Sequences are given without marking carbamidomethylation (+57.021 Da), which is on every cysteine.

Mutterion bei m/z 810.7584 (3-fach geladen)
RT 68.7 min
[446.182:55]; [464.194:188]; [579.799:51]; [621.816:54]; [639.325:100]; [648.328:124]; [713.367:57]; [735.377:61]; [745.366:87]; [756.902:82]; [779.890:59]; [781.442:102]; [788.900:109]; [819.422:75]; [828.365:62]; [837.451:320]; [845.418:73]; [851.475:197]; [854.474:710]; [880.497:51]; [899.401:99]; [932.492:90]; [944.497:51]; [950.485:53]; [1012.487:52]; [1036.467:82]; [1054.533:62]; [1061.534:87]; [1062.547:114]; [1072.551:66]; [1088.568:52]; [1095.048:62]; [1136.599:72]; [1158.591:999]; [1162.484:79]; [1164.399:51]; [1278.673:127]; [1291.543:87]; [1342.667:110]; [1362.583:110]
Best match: QLLLDRDPHGNVQVAM[Oxidation]IHTEK
Probability correct: 90%
Mods: oxidation on M16; Elemental formula: C104H172N32O33S; Calculated mass: 2429.2485 Da; Cleavages seen: 6 of 20; Protein: Pyrophosphate--fructose 6-phosphate 1-phosphotransferase (BN1205_067980, B9Q857); Position in protein: 418-438; Taxon: Toxoplasma gondii; Neutral mass: 2429.253 Da; Residues whose order the peaks leave open: Q1-L2, L3-D7, P8-H9, G10-V12, A15-K21
Identified fragments: 854.47: b7; 837.45: b7-NH3; 1278.67: y12-CH4SO; 1342.67: y12; 788.90: y14 2+; 756.90: y14-CH4SO 2+; 845.42: y7; 1072.55: y9; 1054.53: y9-H2O; 1095.05: y19 2+; 735.38: b13-NH3 2+; 779.89: y14-H2O 2+; 621.82: b11-NH3 2+; 950.49: b17-NH3 2+; 1088.57: b9; 944.50: y8
Another precursor seems to contribute: YYHPELTEEEALK [z=2] - 464.19: b3; 932.49: y8; 1061.53: y9; 1158.59: y10; 1291.54: b10; 1362.58: b11

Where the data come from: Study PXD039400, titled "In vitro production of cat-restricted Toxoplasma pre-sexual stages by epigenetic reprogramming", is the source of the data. The study covers Homo sapiens and Toxoplasma gondii RH. Experimental condition: strain: RH AP2XII-1 mAID / AP2XI-2 mAID; material: infected human foreskin fibroblast cells; genotype: AP2XII-1 and AP2XI-2 conditional double knockdown (auxin-inducible degron); treatment: indole-3-acetic acid (AP2 depletion); time: 48 h; medium: DMEM with 10% fetal bovine serum. The proteins underwent trypsin digestion. Measured on Q Exactive HF.